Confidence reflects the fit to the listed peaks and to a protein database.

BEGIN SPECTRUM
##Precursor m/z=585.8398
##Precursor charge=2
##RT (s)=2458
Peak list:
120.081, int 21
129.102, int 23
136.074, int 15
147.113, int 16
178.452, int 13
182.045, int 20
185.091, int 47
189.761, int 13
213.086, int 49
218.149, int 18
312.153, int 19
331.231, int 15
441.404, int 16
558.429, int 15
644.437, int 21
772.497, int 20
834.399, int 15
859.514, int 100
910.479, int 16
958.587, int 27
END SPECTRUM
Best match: DPVSQSLLIAK
Reliability: 99%
Mods: none
Theoretical neutral mass: 1169.6656 Da
Intensity explained: 71%
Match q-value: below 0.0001
Measured neutral mass: 1169.665 Da
Assigned peaks:
147.113 → y1 +K
218.149 → y2 +A
331.231 → y3 +I
644.437 → y6 +SLL
772.497 → y7 +Q
859.514 → y8 +S
958.587 → y9 +V
213.086 → b2 +DP
312.153 → b3 +V
129.102 → y1-H2O
185.091 → a2

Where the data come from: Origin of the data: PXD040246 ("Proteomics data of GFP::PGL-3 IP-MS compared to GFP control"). The origin of the sample is Caenorhabditis elegans. Conditions of this sample: material: embryos; treatment: heat stress (26 °C); extract: GFP-Trap immunoprecipitation. Protein cleavage by trypsin. Mass spectrometer Orbitrap Exploris 480, fragmentation HCD.